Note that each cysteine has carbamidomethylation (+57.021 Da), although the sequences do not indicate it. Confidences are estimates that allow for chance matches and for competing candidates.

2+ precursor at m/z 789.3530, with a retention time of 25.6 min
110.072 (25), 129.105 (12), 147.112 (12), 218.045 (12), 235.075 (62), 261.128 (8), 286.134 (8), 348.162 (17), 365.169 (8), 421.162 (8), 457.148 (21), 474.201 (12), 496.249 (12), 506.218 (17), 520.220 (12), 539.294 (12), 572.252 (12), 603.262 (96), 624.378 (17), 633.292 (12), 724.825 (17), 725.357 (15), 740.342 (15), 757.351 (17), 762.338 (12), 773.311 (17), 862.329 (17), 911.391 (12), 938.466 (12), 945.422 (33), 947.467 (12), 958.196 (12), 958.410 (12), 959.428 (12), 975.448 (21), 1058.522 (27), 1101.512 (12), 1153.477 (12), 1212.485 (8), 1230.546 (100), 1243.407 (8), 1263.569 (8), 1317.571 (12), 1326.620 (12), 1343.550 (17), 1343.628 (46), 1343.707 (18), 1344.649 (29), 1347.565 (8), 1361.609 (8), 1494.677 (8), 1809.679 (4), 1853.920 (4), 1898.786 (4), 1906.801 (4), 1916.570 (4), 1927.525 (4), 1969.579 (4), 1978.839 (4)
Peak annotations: y1 (147.112); y4 (506.218); y5 (603.262); y8 (945.422); y11 (1230.546); y12 (1343.628); b2 (235.075); b3 (348.162); b6 (633.292); b9 (975.448); y12-NH3 (1326.620); b9-NH3 (958.410); prec-CH4SO²⁺ (757.351); int. M[Oxidation]L (261.128)
Top candidate: SM[Oxidation]LGDIDNLPDEDK
Match probability: 45%
Alternative assignments: SM[Oxidation]LGDLDNLPDEDK - 45%
These differ only by I and L, which have the same mass.
Observed mass: 1576.691 Da

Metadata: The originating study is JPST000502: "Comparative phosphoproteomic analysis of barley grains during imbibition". Recorded for this sample: organism: Hordeum vulgare; strain: Golden Promise; material: embryo; extract: phosphopeptide enrichment (HAMMOC, titania). The digesting enzyme was trypsin. The mass spectrometer was TripleTOF 5600.